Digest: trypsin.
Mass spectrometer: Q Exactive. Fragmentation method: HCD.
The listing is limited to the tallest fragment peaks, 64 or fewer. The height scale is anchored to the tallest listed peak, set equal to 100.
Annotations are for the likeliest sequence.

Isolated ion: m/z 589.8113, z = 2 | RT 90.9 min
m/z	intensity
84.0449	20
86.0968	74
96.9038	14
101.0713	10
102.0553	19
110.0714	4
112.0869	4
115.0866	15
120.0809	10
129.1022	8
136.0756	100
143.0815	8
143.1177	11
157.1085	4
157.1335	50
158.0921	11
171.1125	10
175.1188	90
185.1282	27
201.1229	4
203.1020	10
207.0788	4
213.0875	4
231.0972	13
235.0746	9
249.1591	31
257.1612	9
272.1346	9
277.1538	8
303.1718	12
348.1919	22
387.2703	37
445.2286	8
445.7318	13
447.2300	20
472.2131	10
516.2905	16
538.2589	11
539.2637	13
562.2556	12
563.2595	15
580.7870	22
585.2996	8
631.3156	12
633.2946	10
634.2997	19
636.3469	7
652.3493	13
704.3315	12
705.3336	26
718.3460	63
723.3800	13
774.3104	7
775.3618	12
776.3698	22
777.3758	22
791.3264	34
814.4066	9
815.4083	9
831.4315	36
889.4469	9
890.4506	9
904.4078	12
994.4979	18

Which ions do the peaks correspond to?
175.12	y1+
516.29	y4+
631.32	y5+
718.35	y6+
831.43	y7+
994.50	y8+
185.13	b2+
348.19	b3+
777.38	b7+
157.11	y1-H2O+
158.09	y1-NH3+
814.41	y7-NH3+
157.13	a2+
201.12	int(LS)
249.16	int(IY-CO)
277.15	int(IY)
84.04	imm(Q-NH3)
86.10	imm(L/I)
101.07	imm(Q)
112.09	imm(R-NH3)
136.08	imm(Y)
815.41	y7-NH3+ iso1

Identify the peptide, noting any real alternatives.
AIYLSDNVQR (very strong)

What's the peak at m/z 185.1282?
The signal at m/z 185.1282 corresponds to b2+, namely the first 2 residues (AI), charge 1+.